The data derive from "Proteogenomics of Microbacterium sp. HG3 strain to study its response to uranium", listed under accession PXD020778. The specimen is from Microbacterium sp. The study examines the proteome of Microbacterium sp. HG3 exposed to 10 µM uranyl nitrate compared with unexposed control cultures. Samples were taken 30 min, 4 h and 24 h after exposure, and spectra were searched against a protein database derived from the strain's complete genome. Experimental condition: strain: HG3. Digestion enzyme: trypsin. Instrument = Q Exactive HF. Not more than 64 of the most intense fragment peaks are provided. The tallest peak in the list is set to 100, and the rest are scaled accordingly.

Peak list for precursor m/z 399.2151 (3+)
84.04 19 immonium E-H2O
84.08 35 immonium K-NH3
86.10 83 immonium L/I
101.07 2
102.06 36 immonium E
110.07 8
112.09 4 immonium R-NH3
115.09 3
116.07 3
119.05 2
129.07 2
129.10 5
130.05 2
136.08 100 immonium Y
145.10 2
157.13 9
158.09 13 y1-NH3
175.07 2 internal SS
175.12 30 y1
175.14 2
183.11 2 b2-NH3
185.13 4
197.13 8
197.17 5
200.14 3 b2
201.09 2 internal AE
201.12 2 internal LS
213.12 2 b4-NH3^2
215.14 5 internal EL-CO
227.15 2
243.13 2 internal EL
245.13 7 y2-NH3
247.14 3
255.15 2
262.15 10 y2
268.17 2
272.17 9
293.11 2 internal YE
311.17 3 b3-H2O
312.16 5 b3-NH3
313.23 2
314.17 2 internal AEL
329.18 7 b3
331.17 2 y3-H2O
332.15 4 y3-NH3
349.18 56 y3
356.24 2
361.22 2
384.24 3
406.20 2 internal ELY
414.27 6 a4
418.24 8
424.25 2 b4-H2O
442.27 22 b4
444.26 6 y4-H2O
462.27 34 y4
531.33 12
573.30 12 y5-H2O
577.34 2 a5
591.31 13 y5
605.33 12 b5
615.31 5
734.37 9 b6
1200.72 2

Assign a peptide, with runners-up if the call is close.
KAELYELSSR
ID confidence: 99%
Alternatives: none close

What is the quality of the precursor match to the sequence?
Calculated m/z: 399.2154; error: -0.8 ppm.